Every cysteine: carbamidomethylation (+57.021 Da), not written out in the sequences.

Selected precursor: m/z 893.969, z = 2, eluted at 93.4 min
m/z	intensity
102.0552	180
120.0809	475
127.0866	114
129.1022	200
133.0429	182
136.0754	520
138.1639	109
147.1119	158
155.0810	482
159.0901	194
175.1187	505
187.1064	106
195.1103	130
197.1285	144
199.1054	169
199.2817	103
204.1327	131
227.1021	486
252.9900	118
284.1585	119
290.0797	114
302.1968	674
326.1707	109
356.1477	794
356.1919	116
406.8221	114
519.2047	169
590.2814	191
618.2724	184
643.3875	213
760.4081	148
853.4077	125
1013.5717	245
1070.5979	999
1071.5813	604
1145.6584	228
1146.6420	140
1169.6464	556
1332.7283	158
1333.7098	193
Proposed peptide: VPEEYVGGVVDLLNQR - secure, 99%
Mods: none | Formula: C79H127N21O26 | Theoretical neutral mass: 1785.9261 Da | Matched intensity: 42% | Backbone bonds with an ion: 8 of 15 | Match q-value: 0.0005 | Protein: Tr-type G domain-containing protein (PHATRDRAFT_23444, B7GBQ5) | Protein's organism: Phaeodactylum tricornutum | Neutral mass: 1785.923 Da | Residues the ladder does not order: V1-P2, G8-D11, L12-Q15
Assigned peaks:
ion	m/z
y10	1070.5979
internal-PEE	356.1477
imm(Y)	136.0754
y1	175.1187
y9	1013.5717
y5	643.3875
a5	590.2814
b5	618.2724
imm(E)	102.0552
internal-PEEY	519.2047
y12	1332.7283
b2	197.1285
internal-LNQ	356.1919
b3	326.1707

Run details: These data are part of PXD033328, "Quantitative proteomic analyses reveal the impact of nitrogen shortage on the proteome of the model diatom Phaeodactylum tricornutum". The sample was prepared from Phaeodactylum tricornutum. The study provides a reference proteome of the model diatom Phaeodactylum tricornutum under nitrogen shortage. Cells were grown for 7 days in triplicate flasks in nitrogen-rich (10N10P) or nitrate-free (00N10P) artificial seawater medium, and proteomes were compared by label-free quantitative proteomics. Recorded for this sample: strain: Pt1 CCMP2561; material: cells; time: 7 days. The proteins were cleaved with trypsin. Tandem mass spectra were obtained on Q Exactive HF by means of HCD fragmentation.